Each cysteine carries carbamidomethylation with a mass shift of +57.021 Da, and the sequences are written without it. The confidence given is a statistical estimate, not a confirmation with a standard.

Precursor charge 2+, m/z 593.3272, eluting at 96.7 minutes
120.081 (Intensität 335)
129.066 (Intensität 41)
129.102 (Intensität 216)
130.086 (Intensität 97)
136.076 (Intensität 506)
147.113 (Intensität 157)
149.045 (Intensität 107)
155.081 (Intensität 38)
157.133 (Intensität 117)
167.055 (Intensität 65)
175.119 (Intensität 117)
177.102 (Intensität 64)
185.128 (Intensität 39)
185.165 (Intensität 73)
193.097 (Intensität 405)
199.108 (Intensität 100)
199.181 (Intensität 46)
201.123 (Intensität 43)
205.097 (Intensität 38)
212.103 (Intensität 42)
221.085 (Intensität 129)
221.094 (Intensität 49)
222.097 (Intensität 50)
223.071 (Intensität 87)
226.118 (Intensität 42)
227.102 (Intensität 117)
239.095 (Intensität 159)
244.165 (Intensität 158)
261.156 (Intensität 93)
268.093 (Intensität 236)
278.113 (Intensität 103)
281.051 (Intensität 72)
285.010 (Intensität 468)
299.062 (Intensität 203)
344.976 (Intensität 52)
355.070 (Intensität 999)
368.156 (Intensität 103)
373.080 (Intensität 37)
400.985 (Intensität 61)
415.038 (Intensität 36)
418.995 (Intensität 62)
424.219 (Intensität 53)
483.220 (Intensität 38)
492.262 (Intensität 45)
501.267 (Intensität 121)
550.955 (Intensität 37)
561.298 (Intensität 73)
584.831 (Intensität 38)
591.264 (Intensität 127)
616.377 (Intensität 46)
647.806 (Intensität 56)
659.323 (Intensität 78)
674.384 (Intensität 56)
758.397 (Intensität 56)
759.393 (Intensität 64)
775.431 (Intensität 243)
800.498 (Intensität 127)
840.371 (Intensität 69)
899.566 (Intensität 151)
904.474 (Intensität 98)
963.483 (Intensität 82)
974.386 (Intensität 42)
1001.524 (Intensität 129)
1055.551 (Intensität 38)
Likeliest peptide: ALPETLSDALR [0.90]
Theoretical neutral mass: 1184.6401 Da
Backbone bonds with an ion: 6 of 10
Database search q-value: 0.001
Protein: Midasin (MDN1, Q9NU22)
Organism: Homo sapiens
Peptide ends: one end was not made by the enzyme
Residues the ladder does not order: A1-L2, S7-L10
Identified fragments: 175.12 (y1) | 561.30 (y5) | 674.38 (y6) | 775.43 (y7) | 904.47 (y8) | 1001.52 (y9) | 501.27 (y9++) | 185.13 (b2) | 492.26 (y9-H2O++) | 157.13 (a2)

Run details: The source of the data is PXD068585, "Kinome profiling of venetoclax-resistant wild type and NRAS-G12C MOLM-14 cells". The sample under study is from Homo sapiens. The sample: strain: MOLM-14; material: cells; genotype: NRAS G12C; extract: multiplexed kinase inhibitor bead enrichment. Proteins were proteolysed with trypsin. Recorded with HCD fragmentation (instrument: Q Exactive HF).